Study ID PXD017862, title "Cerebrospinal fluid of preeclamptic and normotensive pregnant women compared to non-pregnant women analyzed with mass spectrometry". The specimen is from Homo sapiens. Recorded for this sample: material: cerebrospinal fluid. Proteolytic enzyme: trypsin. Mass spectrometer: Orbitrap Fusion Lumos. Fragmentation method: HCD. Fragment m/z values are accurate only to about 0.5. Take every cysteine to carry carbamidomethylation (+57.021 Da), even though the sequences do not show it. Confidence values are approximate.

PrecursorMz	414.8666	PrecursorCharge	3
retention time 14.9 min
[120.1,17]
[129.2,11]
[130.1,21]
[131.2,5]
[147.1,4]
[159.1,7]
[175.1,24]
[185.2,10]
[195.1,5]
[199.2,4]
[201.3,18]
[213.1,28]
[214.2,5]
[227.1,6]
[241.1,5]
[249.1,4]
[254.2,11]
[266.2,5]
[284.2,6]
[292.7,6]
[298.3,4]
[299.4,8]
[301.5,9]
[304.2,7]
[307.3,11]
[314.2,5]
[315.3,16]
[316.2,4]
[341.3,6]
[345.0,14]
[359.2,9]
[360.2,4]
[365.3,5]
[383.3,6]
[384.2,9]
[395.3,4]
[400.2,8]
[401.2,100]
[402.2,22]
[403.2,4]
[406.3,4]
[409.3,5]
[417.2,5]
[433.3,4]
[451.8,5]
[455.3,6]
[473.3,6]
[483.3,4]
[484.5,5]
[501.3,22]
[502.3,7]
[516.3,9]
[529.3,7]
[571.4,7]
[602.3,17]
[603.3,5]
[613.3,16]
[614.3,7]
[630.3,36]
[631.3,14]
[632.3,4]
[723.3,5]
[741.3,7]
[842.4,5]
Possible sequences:
- TGRWEPDPQ[Deamidated]R (0.98)
Modifications: deamidation on Q9; Elemental formula: C53H79N17O18; Mass error: -0.7 ppm; Matched intensity: 50%; Protein match: Amyloid beta precursor like protein 1 (APLP1, P51693); Protein positions: 71-80; Species: Homo sapiens; Neutral mass: 1241.578 Da; Order not fixed by the main ion series: G2-R3
Peak labels: 175.1 = y1; 201.3 = y3(2+); 304.2 = y2; 307.3 = y5(2+); 315.3 = b3; 384.2 = y3-NH3; 401.2 = y3; 402.2 = y3 M+1; 483.3 = b4-H2O; 501.3 = b4; 502.3 = b4 M+1; 516.3 = y4; 571.4 = y9(2+); 613.3 = y5; 614.3 = y5 M+1; 630.3 = b5; 631.3 = b5 M+1; 842.4 = b7